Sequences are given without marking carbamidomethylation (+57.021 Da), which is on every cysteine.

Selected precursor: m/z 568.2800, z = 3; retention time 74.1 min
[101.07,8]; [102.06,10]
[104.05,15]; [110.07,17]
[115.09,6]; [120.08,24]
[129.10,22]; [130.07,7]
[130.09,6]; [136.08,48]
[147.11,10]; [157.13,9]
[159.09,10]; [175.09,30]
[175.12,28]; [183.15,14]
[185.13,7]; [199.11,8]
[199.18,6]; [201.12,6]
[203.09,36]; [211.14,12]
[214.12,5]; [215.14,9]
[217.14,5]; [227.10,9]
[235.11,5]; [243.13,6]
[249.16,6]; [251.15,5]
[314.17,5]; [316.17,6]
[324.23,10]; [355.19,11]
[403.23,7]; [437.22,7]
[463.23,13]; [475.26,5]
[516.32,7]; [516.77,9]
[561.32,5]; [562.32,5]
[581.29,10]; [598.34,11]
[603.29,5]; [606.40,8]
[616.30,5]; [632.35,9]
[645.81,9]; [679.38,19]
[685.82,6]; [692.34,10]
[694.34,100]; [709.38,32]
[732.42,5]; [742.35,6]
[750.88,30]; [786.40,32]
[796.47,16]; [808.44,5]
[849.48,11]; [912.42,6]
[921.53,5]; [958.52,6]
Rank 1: MALPEEYRDYFIR
Probability: 0.99
Modifications: none
Intensity explained: 58%
Protein match: Elongator complex protein 3 (ELP3, Q9H9T3)
Precursor neutral mass: 1701.818 Da
Order taken from the database: Y7-D9, Y10-I12
Annotation:
[101.07,8] (?); [102.06,10] (Imm-E)
[104.05,15] (Imm-M); [110.07,17] (?)
[115.09,6] (?); [120.08,24] (Imm-F)
[129.10,22] (?); [130.07,7] (?)
[130.09,6] (?); [136.08,48] (Imm-Y)
[147.11,10] (?); [157.13,9] (AL-CO internal)
[159.09,10] (?); [175.09,30] (a2)
[175.12,28] (y1); [183.15,14] (LP-CO internal)
[185.13,7] (AL internal); [199.11,8] (PE-CO internal)
[199.18,6] (?); [201.12,6] (?)
[203.09,36] (b2); [211.14,12] (LP internal)
[214.12,5] (?); [215.14,9] (?)
[217.14,5] (?); [227.10,9] (PE internal)
[235.11,5] (?); [243.13,6] (?)
[249.16,6] (?); [251.15,5] (?)
[314.17,5] (?); [316.17,6] (b3)
[324.23,10] (?); [355.19,11] (?)
[403.23,7] (?); [437.22,7] (?)
[463.23,13] (y10^3); [475.26,5] (?)
[516.32,7] (?); [516.77,9] (y7^2)
[561.32,5] (?); [562.32,5] (?)
[581.29,10] (y8^2); [598.34,11] (y4)
[603.29,5] (?); [606.40,8] (?)
[616.30,5] (?); [632.35,9] (?)
[645.81,9] (y9^2); [679.38,19] (?)
[685.82,6] (y10-NH3^2); [692.34,10] (?)
[694.34,100] (y10^2); [709.38,32] (?)
[732.42,5] (?); [742.35,6] (?)
[750.88,30] (y11^2); [786.40,32] (y12^2)
[796.47,16] (?); [808.44,5] (?)
[849.48,11] (?); [912.42,6] (?)
[921.53,5] (?); [958.52,6] (?)

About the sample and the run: Biological source: Homo sapiens. Recorded for this sample: material: kidney tissue; method: LC-MS/MS, Q Exactive HF. Fragmentation was carried out by HCD.